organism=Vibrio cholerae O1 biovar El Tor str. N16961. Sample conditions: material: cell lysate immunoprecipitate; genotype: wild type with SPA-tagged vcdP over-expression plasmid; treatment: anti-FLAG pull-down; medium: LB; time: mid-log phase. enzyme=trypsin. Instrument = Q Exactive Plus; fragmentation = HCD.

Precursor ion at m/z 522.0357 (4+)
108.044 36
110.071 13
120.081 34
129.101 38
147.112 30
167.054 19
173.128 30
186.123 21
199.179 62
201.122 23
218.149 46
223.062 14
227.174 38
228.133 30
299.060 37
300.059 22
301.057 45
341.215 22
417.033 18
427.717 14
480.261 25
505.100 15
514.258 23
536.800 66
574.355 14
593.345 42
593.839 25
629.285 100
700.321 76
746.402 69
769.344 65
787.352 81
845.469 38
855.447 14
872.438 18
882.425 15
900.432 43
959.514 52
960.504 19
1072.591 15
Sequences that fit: {"DRIEDASLILNVGDKVEAK": "99%"}
Elemental formula: C89H153N25O32; Calculated mass: 2084.1113 Da; Explained intensity: 73%; Backbone bonds with an ion: 12 of 18; From protein: 30S ribosomal protein S1 (VC_1915, Q9KQT3); Precursor neutral mass: 2084.114 Da
Peaks accounted for:
108.044 36 ?
110.071 13 ?
120.081 34 ?
129.101 38 y1-H2O
147.112 30 y1
167.054 19 ?
173.128 30 ?
186.123 21 ?
199.179 62 internal LI-CO
201.122 23 y2-NH3
218.149 46 y2
223.062 14 ?
227.174 38 internal LI
228.133 30 internal LN
299.060 37 ?
300.059 22 ?
301.057 45 ?
341.215 22 internal ILN
417.033 18 ?
427.717 14 ?
480.261 25 y9^2+
505.100 15 ?
514.258 23 b4
536.800 66 y10^2+
574.355 14 y5
593.345 42 y11^2+
593.839 25 ?
629.285 100 b5
700.321 76 b6
746.402 69 y7
769.344 65 b7-H2O
787.352 81 b7
845.469 38 y8
855.447 14 ?
872.438 18 a8
882.425 15 b8-H2O
900.432 43 b8
959.514 52 y9
960.504 19 ?
1072.591 15 y10